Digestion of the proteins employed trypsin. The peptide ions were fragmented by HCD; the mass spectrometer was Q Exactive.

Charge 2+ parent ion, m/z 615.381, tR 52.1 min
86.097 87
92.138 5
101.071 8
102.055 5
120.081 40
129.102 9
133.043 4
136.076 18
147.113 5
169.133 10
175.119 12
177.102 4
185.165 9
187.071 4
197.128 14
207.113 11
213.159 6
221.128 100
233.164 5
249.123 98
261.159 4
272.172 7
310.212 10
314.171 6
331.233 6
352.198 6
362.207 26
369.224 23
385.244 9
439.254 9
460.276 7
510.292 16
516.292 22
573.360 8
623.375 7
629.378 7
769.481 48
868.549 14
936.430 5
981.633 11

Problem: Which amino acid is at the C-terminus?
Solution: Lysine, symbol K.

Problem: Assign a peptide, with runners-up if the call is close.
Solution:
1. TFIVPVIEALK | 0.99

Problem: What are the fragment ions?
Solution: y1 +K 147.11, y3 +AL 331.23, y4 +E 460.28, y5 +I 573.36, y7 +PV 769.48, y7 2+ 385.24, y8 +V 868.55, y9 +I 981.63, b2 +TF 249.12, b3 +I 362.21, y1-H2O 129.10, a2 221.13, int. VP-CO 169.13, int. IV-CO 185.17, int. VP 197.13, int. IV 213.16, int. FI-CO 233.16, int. FI 261.16, int. IVP 310.21, int. IEA 314.17, int. PVIE 439.25, int. PVIEA 510.29, int. PVIEAL 623.38, L/I immonium 86.10, E immonium 102.06, F immonium 120.08

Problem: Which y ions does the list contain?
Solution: y1, y3, y4, y5, y7, y8 and y9.

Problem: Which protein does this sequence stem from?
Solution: Iron hydrogenase 1 (RIL182_02332, A0AAQ2Z6R5), residues 195 to 205; it is shared, with other genes numbering 1.